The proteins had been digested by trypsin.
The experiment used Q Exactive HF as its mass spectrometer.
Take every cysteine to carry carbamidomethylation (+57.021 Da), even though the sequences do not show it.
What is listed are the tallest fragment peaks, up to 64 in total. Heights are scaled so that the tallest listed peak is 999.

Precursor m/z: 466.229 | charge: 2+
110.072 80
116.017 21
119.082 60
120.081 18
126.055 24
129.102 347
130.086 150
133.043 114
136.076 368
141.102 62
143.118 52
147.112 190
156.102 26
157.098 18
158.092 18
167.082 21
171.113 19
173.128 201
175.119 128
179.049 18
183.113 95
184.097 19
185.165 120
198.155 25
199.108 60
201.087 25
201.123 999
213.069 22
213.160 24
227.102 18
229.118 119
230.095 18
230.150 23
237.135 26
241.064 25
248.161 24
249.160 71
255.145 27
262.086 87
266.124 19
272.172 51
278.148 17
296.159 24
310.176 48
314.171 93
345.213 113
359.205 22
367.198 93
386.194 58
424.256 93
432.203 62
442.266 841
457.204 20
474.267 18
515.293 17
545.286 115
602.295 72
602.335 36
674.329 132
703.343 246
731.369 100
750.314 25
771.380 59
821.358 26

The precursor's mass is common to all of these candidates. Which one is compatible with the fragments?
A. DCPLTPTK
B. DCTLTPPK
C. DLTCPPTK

C, DLTCPPTK. Ion matches (b and y): 3 for A, 2 for B and 7 for C.

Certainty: confident, 99%
Explained peaks: 129.102 [y(1)-H2O] | 130.086 [y(1)-NH3] | 133.043 [imm. C(cam)] | 147.112 [y(1)] | 171.113 [internal PT-CO] | 199.108 [internal PT] | 201.123 [a(2)] | 229.118 [b(2)] | 230.150 [y(2)-H2O] | 248.161 [y(2)] | 262.086 [internal TC] | 278.148 [internal PPT-H2O] | 296.159 [internal PPT] | 345.213 [y(3)] | 424.256 [y(4)-H2O] | 442.266 [y(4)] | 602.295 [y(5)] | 703.343 [y(6)]